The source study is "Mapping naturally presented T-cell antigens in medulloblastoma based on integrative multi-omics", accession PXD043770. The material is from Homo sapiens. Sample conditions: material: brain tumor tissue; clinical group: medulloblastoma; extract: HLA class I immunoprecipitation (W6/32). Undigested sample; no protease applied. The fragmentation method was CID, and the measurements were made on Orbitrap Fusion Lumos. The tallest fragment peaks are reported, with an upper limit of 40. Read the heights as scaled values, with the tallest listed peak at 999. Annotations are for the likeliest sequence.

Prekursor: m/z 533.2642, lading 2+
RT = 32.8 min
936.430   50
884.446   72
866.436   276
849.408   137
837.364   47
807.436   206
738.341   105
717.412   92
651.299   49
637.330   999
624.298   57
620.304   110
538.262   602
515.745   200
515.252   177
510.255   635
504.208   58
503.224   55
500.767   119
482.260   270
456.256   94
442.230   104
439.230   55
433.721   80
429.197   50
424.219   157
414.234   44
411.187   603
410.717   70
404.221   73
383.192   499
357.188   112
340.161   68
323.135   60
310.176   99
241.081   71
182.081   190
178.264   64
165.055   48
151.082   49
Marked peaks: 182.081 [y(1)]; 310.176 [y(2)]; 424.219 [y(3)]; 538.262 [y(4)]; 637.330 [y(5)]; 807.436 [y(7)]; 404.221 [y(7)^2]; 429.197 [b(4)]; 884.446 [b(8)]; 620.304 [y(5)-NH3]; 241.081 [b(2)-H2O]; 411.187 [b(4)-H2O]; 510.255 [b(5)-H2O]; 624.298 [b(6)-H2O]; 738.341 [b(7)-H2O]; 866.436 [b(8)-H2O]; 433.721 [b(8)-H2O^2]; 357.188 [internal NNK]; 456.256 [internal VNNK]
Leading candidate: EEGLVNNKY
Assignment confidence: 99%
PTMs: none; Formula: C46H72N12O17; Matched intensity: 66%; Bonds covered: 6 of 8; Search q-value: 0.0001; Species: Homo sapiens; Measured neutral mass: 1064.514 Da; Residues the ladder does not order: G3-L4